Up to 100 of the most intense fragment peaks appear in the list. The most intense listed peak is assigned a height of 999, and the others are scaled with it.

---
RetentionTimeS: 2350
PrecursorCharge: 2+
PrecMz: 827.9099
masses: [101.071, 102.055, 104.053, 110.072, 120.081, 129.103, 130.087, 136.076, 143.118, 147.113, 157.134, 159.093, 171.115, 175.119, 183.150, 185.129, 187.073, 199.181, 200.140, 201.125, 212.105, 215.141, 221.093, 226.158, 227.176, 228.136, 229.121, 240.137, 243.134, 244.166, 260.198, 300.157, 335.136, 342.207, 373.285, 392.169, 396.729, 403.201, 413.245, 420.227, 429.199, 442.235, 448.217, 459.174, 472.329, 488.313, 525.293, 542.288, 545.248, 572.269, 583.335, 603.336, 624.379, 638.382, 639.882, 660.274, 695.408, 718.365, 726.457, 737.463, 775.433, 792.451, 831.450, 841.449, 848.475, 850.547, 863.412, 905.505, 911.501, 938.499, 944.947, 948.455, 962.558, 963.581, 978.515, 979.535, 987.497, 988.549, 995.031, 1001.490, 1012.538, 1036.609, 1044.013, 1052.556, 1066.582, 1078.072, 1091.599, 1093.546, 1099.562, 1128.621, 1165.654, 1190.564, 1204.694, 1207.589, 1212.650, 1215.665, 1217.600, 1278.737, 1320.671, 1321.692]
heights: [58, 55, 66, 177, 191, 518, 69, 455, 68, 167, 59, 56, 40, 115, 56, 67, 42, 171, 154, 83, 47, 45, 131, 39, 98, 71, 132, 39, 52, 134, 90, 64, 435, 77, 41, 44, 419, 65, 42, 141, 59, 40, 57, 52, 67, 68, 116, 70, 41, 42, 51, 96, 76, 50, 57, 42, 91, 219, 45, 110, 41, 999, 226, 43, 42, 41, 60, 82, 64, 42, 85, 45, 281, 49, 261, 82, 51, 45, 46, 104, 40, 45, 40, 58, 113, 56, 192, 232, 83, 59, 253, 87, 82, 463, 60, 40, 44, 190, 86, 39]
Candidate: YGNINDFIDDDLIK
Probability correct: 0.99
Molecular formula: C74H111N17O26; Precursor error: +10.0 ppm; Intensity explained: 36%; Cleavages seen: 12 of 13; Protein: S-layer protein (TIGR01564 family) (MMP0569, Q6LZQ5); Species: Methanococcus maripaludis
Interpreted peaks: 129.103 is y1-H2O | 1207.589 is y10 | 136.076 is Imm-Y | 335.136 is b3 | 978.515 is y8 | 1093.546 is y9 | 831.450 is y7 | 718.365 is y6 | 120.081 is Imm-F | 147.113 is y1 | 420.227 is a4 | 221.093 is b2 | 603.336 is y5 | 260.198 is y2 | 1190.564 is y10-NH3 | 1320.671 is y11 | 130.087 is y1-NH3 | 488.313 is y4 | 448.217 is b4 | 459.174 is internal IDDD | 373.285 is y3
Likely interfering peptide: LIDAEPLKDAVLIEGLPGIGHVGR [z=3] - 175.119 is y1 | 227.176 is b2 | 413.245 is b4 | 525.293 is y5 | 542.288 is b5 | 792.451 is y8 | 962.558 is y10 | 1066.582 is b10 | 1091.599 is y11 | 1165.654 is b11 | 1278.737 is b12

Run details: Organisms in this study: Nitratidesulfovibrio vulgaris str. Hildenborough and Methanococcus maripaludis S2. Protein cleavage by trypsin. Instrument and fragmentation method: Orbitrap Exploris 480, HCD.